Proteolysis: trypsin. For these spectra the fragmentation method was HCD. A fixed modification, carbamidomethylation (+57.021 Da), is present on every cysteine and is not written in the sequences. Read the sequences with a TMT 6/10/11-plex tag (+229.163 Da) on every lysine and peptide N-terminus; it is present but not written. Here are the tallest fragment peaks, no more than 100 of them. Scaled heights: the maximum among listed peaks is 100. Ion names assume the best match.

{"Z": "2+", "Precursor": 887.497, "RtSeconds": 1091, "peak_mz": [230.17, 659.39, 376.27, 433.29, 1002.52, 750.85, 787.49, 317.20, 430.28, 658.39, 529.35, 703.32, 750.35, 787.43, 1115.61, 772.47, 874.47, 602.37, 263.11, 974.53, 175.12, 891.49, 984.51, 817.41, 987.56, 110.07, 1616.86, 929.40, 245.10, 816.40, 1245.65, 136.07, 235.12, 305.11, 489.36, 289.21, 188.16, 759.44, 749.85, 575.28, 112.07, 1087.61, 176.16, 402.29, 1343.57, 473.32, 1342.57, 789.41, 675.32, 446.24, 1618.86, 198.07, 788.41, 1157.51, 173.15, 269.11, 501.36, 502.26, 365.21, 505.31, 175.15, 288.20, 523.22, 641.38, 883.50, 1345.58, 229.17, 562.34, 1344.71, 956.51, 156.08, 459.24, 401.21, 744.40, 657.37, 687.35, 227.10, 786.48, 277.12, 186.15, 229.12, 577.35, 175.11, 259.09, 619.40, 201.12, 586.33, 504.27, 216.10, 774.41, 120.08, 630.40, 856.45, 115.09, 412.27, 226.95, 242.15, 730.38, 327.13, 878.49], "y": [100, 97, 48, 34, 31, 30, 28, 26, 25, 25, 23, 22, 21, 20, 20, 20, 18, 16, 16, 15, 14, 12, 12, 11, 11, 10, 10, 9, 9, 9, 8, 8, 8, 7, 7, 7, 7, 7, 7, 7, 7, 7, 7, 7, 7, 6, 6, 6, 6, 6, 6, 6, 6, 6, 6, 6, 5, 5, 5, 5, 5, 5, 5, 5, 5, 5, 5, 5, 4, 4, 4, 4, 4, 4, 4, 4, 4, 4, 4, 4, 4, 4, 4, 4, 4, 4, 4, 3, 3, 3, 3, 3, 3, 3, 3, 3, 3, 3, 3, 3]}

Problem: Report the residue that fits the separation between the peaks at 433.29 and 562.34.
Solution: They sit 129.05 apart, and that matches glutamate (E) (residue mass 129.04).

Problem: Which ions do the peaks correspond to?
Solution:
VE-CO internal 201.12
SQ internal 216.10
PE internal 227.10
VE internal 229.12
whole tag 230.17
QL internal 242.15
EE internal 259.09
a_1 289.21
b_1 317.20
y_1 376.27
a_2 402.29
b_2-H2O 412.27
b_2 430.28
y_2 433.29
a_3 501.36
b_3 529.35
y_3 562.34
a_4 630.40
y_4-H2O 641.38
b_4 658.39
y_4 659.39
a_5 759.44
y_5 772.47
b_5 787.43
b_6-H2O 856.45
b_6 874.47
parent-H2O^2+ 878.49
y_6-NH3 883.50
a_7 974.53
b_7-H2O 984.51
y_7 987.56
b_7 1002.52
a_8 1087.61
b_8 1115.61
y_9 1245.65
y_10 1344.71

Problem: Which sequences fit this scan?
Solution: SLVEESQLPEGK
Confidence: 99%

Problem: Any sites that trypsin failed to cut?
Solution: Zero.

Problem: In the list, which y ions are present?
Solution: y1, y2, y3, y4, y5, y7, y9 and y10.

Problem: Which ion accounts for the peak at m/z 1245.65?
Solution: The peak at m/z 1245.65 is assigned to y_9, which represents the last 9 residues (EESQLPEGK), charge 1+.